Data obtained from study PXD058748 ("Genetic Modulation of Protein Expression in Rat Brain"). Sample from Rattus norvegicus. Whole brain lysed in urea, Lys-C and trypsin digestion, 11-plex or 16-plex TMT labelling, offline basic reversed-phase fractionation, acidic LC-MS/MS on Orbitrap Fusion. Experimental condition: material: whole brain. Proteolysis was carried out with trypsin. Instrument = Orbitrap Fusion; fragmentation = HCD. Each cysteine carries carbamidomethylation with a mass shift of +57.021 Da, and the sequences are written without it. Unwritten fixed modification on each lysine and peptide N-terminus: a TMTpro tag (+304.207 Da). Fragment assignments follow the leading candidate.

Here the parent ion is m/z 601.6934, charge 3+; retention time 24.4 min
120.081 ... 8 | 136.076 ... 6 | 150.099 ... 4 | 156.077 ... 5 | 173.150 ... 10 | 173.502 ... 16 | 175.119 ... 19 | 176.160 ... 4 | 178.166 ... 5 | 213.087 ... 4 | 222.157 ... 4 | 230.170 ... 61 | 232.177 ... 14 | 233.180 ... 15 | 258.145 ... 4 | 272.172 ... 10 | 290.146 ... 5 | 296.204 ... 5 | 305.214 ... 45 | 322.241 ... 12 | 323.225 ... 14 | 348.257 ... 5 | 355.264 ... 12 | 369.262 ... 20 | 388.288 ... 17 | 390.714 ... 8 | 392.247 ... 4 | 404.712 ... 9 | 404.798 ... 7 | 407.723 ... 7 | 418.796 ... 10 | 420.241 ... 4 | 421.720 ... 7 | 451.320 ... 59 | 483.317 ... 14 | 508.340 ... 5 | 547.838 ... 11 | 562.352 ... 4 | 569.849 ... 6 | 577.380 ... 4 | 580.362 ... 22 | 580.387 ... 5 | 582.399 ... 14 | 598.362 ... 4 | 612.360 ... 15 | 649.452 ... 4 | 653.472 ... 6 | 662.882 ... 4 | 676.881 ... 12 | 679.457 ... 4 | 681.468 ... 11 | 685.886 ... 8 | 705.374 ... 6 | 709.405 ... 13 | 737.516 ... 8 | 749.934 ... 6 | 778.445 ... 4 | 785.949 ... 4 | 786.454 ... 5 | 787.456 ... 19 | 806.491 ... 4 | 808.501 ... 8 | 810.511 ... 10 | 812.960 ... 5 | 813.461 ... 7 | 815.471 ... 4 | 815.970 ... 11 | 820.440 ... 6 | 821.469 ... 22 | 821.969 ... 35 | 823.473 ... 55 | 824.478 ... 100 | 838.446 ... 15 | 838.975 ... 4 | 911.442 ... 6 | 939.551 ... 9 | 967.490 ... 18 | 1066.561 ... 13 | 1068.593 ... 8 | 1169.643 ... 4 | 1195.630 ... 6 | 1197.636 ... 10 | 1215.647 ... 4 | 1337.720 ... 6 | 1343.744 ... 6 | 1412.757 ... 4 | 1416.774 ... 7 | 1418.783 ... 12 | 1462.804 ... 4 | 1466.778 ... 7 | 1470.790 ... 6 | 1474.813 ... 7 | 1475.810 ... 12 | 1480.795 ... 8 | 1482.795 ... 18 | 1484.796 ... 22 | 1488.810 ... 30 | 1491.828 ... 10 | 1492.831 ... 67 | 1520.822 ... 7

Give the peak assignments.
451.320 -> y1 +K, 580.362 -> y2 +E, 709.405 -> y3 +E, 838.446 -> y4 +E, 967.490 -> y5 +E, 1066.561 -> y6 +V, 737.516 -> b1 +K, 369.262 -> b1^2+, 418.796 -> b2^2+ +V, 483.317 -> b3^2+ +E, 547.838 -> b4^2+ +E, 612.360 -> b5^2+ +E, 676.881 -> b6^2+ +E, 562.352 -> y2-H2O, 820.440 -> y4-H2O, 305.214 -> whole tag

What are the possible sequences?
{"KVEEEEK": "99%"}

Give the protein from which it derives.
GRB10 interacting GYF protein 2 (Gigyf2, A0A096MKC0), residues 1119 to 1125; it is shared, with other genes numbering 1.

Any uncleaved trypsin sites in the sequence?
1 (after K1).